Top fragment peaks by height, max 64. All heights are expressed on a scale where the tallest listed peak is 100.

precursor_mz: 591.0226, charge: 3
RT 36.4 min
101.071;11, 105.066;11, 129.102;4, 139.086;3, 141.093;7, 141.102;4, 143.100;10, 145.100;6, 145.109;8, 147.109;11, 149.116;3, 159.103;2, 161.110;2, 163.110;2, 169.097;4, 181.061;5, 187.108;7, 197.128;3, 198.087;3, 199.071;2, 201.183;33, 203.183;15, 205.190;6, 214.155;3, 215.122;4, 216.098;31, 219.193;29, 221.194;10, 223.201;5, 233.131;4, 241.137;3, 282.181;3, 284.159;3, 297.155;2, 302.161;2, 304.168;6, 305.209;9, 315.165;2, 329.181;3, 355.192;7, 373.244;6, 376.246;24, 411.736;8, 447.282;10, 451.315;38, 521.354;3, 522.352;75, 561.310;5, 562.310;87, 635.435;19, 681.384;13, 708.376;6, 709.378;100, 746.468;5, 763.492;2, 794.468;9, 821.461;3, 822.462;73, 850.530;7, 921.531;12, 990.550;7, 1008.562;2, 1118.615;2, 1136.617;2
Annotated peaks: imm(Q) at 101.071, int. VS-18 at 169.097, int. VS at 187.108, int. SQ-18 at 198.087, int. SQ at 216.098, int. VSQ-18 at 297.155, tag ion at 305.209, int. VSQ at 315.165, int. SQI at 329.181, b1 at 376.246, b2 at 447.282, y1 at 451.315, y2 at 522.352, b3 at 562.310, y3 at 635.435, a4 at 681.384, b4 at 709.378, y4-17 at 746.468, y4 at 763.492, a5 at 794.468, b5 at 822.462, y5 at 850.530, b6 at 921.531, b7-18 at 990.550, b7 at 1008.562, b8-18 at 1118.615, b8 at 1136.617
Likeliest peptide: (+304.21)-AADFLVSQIAK(+304.21) (99%)
Formula: C67[13C]14H135N19[15N]2O22
Calculated monoisotopic mass: 1770.0501 Da
Mass error: -2.3 ppm
Share of listed intensity explained: 70%
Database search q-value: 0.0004
Protein match: Chaperonin GroEL (groEL1, B0JUI2)
Organism: Microcystis aeruginosa
Order not fixed by the main ion series: none

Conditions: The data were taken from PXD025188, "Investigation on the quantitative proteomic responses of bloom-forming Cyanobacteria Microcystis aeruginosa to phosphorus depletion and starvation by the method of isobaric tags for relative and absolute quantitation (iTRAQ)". The sample comes from Microcystis aeruginosa. Sample conditions: strain: FACHB-905; material: cells; medium: BG-11 with varied phosphorus; time: 7 days; mixed conditions: phosphorus 5.4 mg/L (2 replicates), 0.054 mg/L (3 replicates), 0 mg/L (3 replicates); fraction: SCX fraction 5. Protein cleavage by trypsin. The fragmentation method was HCD, and the measurements were made on Q Exactive HF.